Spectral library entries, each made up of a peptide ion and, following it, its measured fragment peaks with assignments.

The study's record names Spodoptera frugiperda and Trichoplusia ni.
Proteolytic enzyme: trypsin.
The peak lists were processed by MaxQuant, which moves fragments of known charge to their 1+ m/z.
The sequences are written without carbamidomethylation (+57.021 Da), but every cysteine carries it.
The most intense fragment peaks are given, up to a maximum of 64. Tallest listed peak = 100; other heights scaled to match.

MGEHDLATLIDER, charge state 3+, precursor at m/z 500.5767
110.072	26% = immonium H
116.071	4%
119.050	3%
120.081	10%
129.102	10%
130.087	10%
136.076	60%
147.113	12%
158.092	5% = y1-NH3
173.129	19%
175.119	35% = y1
185.165	3%
187.144	14% = internal TL-CO
199.181	9%
201.123	14% = internal DL-CO
215.139	4% = internal TL
223.107	3%
229.118	3% = internal DL
249.160	22%
253.093	10% = internal HD
258.169	10%
274.187	5%
277.155	3%
286.151	4% = y2-H2O
287.134	5% = y2-NH3
301.129	3%
304.162	100% = y2
345.225	4%
366.177	3% = internal HDL
402.161	4% = y3-NH3
419.189	32% = y3
427.177	4% = a4
439.158	9% = internal GEHD
455.172	4% = b4
458.311	3%
460.252	5%
470.254	9%
529.346	7%
532.273	37% = y4
552.258	3%
570.197	19% = b5
589.356	3%
596.213	5%
623.279	7%
632.287	3%
638.262	3%
645.357	17% = y5
655.286	9% = a6
683.280	12% = b6
689.376	14%
706.317	5%
720.393	7%
726.328	8% = a7
746.402	10% = y6
754.318	10% = b7
792.398	3%
802.461	9%
817.445	4% = y7
837.355	15% = b8-H2O
855.360	6% = b8
857.455	8%
857.461	4%
922.446	6%
1107.551	4%
Probability: 99%

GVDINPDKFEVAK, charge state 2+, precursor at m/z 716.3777
110.072	18%
120.081	16% = immonium F
127.050	5%
129.102	100% = a2
130.086	22% = y1-NH3
136.076	16%
141.102	5%
143.118	8% = internal VA-CO
147.113	31% = y1
155.118	6%
157.097	40% = b2
171.113	13% = internal VA
175.119	14%
183.056	6%
183.077	6%
183.113	12%
183.149	6%
185.165	5%
187.108	6%
199.072	6%
200.103	22%
200.139	36% = y2-H2O
201.123	49% = y2-NH3
209.092	8%
212.103	6% = internal NP
213.087	10% = internal PD
218.150	26% = y2
226.119	5%
228.134	23% = internal IN
229.118	15% = internal DI
237.087	5%
240.134	11%
256.093	13%
272.124	93% = b3
277.118	6% = internal FE
298.139	10%
308.124	6%
313.186	6%
317.219	9% = y3
341.181	22% = internal PDK
343.162	6% = internal DIN
355.161	5%
357.213	15%
369.177	5%
386.167	6%
426.175	7%
438.198	5%
444.191	6%
446.262	8% = y4
467.254	17% = y8++
470.240	8%
488.251	6% = internal PDKF
593.333	13% = y5
617.295	18% = internal PDKFE
688.356	6%
721.424	14% = y6
731.332	9%
787.399	18%
830.400	8%
901.447	5%
933.504	53% = y8
1030.517	14% = y9-NH3
1047.548	30% = y9
1115.539	8% = b10
Probability: 99%